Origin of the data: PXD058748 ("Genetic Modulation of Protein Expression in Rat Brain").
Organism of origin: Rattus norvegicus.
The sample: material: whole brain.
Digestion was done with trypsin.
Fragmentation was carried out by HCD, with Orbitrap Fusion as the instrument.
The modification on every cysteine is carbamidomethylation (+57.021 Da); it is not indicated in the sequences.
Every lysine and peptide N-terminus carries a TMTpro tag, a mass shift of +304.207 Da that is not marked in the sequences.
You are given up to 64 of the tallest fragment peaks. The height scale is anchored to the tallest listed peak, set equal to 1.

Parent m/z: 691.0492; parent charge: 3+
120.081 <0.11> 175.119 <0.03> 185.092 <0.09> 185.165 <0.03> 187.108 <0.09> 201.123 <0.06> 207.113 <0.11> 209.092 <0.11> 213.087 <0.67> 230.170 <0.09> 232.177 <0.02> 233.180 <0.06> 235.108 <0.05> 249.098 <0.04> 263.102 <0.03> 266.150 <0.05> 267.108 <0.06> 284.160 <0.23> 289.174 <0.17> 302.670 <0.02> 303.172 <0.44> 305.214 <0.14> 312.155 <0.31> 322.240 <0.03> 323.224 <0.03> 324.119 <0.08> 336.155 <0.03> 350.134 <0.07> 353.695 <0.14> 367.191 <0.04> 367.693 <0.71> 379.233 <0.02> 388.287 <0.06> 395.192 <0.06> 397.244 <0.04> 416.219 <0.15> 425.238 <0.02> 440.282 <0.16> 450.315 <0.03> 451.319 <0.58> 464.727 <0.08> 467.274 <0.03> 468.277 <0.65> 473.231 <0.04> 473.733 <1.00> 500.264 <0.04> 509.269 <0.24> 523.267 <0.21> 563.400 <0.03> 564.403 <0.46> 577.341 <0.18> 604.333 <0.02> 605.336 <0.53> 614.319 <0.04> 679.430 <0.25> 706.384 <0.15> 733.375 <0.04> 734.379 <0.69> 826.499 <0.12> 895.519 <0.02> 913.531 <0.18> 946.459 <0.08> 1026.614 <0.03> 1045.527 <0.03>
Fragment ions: 451.32 -> y1 | 564.40 -> y2 | 679.43 -> y3 | 826.50 -> y4 | 913.53 -> y5 | 1026.61 -> y6 | 468.28 -> b1 | 605.34 -> b2 | 303.17 -> b2++ | 734.38 -> b3 | 367.69 -> b3++ | 416.22 -> b4++ | 946.46 -> b5 | 473.73 -> b5++ | 1045.53 -> b6 | 523.27 -> b6++ | 895.52 -> y5-H2O | 464.73 -> b5-H2O++ | 614.32 -> b8-H2O++ | 440.28 -> a1 | 577.34 -> a2 | 706.38 -> a3 | 185.09 -> int. PD-CO | 201.12 -> int. IS | 207.11 -> int. SF-CO | 213.09 -> int. PD | 235.11 -> int. SF | 249.10 -> int. HE-H2O | 263.10 -> int. FD | 267.11 -> int. HE | 312.16 -> int. PDV | 350.13 -> int. SFD | 425.24 -> int. PDVI | 120.08 -> immonium F | 305.21 -> intact tag
Best hit: YHEPDVISFDLK
How sure: 0.99
Calculated mass: 2070.1283 Da
Mass error: -1.2 ppm
Matched intensity: 82%
Backbone bonds with an ion: 11 of 11
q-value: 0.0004
Protein match: Contactin associated protein family member 4 (Cntnap4, A0ABK0L7V6)
Organism: Rattus norvegicus
Stretches of unproven order: none